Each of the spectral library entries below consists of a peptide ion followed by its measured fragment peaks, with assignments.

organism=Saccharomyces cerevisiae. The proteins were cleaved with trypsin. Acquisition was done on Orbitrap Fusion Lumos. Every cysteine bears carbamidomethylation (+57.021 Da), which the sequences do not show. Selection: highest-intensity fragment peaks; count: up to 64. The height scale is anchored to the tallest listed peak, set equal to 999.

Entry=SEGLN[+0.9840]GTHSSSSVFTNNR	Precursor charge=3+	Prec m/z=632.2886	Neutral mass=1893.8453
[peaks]
| 110.071 | 178 | [Imm-H]
| 120.081 | 135 | [Imm-F]
| 126.055 | 165 |
| 129.102 | 208 |
| 136.076 | 94 |
| 143.118 | 95 | [internal GL-CO]
| 147.113 | 94 |
| 154.050 | 165 |
| 171.077 | 219 |
| 171.113 | 56 | [internal GL]
| 175.119 | 138 | [y1]
| 178.265 | 186 |
| 189.087 | 950 | [a2]
| 217.082 | 676 | [b2]
| 225.098 | 63 | [internal HS]
| 244.129 | 62 |
| 246.127 | 113 |
| 256.093 | 87 | [b3-H2O]
| 258.108 | 91 |
| 261.090 | 63 |
| 274.103 | 622 | [b3]
| 289.161 | 62 | [y2]
| 292.129 | 87 |
| 341.183 | 59 |
| 359.192 | 125 |
| 374.174 | 147 |
| 383.167 | 84 | [internal GTHS]
| 403.204 | 152 | [y3]
| 411.161 | 90 | [internal N[+0.9840]GTH]
| 421.172 | 154 |
| 498.192 | 89 |
| 504.252 | 428 | [y4]
| 534.256 | 68 |
| 581.267 | 114 |
| 609.288 | 125 | [y11-H2O++]
| 614.301 | 64 |
| 616.270 | 62 |
| 618.291 | 259 | [y11++]
| 628.340 | 276 |
| 651.321 | 872 | [y5]
| 668.305 | 99 |
| 688.321 | 60 | [y13-H2O++]
| 697.327 | 206 | [y13++]
| 736.381 | 89 |
| 736.830 | 86 |
| 745.835 | 285 | [y14-H2O++]
| 746.333 | 291 | [y14-NH3++]
| 750.391 | 164 | [y6]
| 754.839 | 893 | [y14++]
| 811.382 | 159 | [y15++]
| 812.877 | 192 |
| 822.383 | 110 |
| 830.887 | 208 | [y16-H2O++]
| 837.422 | 268 | [y7]
| 839.893 | 903 | [y16++]
| 924.453 | 285 | [y8]
| 994.466 | 57 | [y9-NH3]
| 1011.484 | 552 | [y9]
| 1020.522 | 144 |
| 1028.451 | 92 |
| 1080.505 | 68 | [y10-H2O]
| 1098.516 | 999 | [y10]
| 1127.456 | 89 | [b12-H2O]
| 1235.576 | 155 | [y11]
How sure: secure